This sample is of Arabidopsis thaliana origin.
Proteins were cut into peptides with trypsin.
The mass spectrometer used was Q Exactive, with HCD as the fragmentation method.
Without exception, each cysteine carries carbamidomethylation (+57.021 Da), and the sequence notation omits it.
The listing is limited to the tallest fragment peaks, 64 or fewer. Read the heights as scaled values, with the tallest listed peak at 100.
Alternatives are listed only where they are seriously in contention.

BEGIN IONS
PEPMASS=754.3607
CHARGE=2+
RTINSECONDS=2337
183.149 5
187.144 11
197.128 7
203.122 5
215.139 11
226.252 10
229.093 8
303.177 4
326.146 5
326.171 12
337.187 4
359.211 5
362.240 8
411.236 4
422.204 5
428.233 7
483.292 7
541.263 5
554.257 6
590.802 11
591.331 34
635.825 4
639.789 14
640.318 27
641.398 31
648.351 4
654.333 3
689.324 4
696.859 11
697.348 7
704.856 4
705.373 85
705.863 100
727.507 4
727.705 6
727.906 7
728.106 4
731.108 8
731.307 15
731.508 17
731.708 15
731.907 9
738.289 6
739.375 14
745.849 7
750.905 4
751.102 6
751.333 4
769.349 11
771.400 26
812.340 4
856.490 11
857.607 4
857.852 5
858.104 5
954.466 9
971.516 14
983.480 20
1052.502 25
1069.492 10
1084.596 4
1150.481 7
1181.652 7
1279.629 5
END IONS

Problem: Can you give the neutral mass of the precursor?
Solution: 1506.707 Da, the result of (m/z minus 1.00728) times 2.

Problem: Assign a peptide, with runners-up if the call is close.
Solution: GGNPLDSQPS(ph)ISKK [90%]; or GGNPLDSQPSIS(ph)KK [5%]
Localization is not certain.

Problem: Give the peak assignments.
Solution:
mz,ion
362.240,y3 +SKK
739.375,y6 +PS(ph)I
954.466,y8 +SQ
1069.492,y9 +D
1279.629,y11 +PL
640.318,y11^2
229.093,b3 +GGN
326.146,b4 +P
554.257,b6 +LD
769.349,b8 +SQ
641.398,y6-98
856.490,y8-98
971.516,y9-98
1084.596,y10-98
1181.652,y11-98
591.331,y11-98^2
648.351,y12-98^2
422.204,b5-17
751.333,b8-18
705.373,precursor-98^2
745.849,precursor-17^2
326.171,internal PLD
541.263,internal PLDSQ

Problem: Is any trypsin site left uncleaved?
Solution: Yes; the enzyme missed 1, after K13.

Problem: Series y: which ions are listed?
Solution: y3, y6, y8, y9 and y11.